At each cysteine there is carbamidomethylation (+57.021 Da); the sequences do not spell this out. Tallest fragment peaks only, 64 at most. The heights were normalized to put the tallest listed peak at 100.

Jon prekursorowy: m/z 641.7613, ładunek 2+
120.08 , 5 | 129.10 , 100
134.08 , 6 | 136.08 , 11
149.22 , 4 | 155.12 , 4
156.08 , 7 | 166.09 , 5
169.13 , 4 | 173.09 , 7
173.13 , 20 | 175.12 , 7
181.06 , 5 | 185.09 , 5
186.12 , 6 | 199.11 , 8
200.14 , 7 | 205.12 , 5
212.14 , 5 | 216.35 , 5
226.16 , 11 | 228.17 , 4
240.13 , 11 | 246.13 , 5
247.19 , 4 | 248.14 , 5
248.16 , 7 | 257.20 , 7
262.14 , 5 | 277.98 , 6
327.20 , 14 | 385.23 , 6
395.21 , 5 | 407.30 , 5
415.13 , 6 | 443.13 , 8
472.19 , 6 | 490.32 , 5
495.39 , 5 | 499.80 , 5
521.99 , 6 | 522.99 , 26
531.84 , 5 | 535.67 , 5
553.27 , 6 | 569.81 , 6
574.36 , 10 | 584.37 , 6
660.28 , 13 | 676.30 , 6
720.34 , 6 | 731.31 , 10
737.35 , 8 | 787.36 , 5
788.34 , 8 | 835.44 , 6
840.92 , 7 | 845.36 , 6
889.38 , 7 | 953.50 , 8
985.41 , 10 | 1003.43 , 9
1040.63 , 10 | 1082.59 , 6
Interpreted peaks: 246.13: a2, 660.28: b5, 731.31: b6, 788.34: b7, 889.38: b8, 985.41: b9-H2O, 1003.43: b9
Sequences that fit: {"CIRDDAGTNM[Oxidation]N": "85%", "something else": "15%"}
PTMs: oxidation on M10
Error: +0.2 ppm
Explained intensity: 11%
Species: Caenorhabditis elegans

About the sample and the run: The sample was prepared from Caenorhabditis elegans. Meiotic nuclei isolated from young adults; anti-HA immunoprecipitation of SYP-4::HA, SDS-PAGE, in-gel trypsin or chymotrypsin digestion; nanoLC C18 (HSS T3) coupled to Orbitrap Fusion Lumos, positive mode, data-dependent MS/MS; Mascot search with phospho (STY). The sample: strain: syp-4::ha(ie29); gfp::cosa-1(meIs8); genotype: HA-tagged SYP-4, GFP-tagged COSA-1; material: meiotic nuclei from germline; time: young adult (48 hours after L1); medium: peptone-enriched nematode growth medium with E. coli OP50; treatment: bait: anti-HA antibody (SYP-4::HA); extract: anti-HA immunoprecipitation, in-gel digestion. The digesting enzyme was chymotrypsin.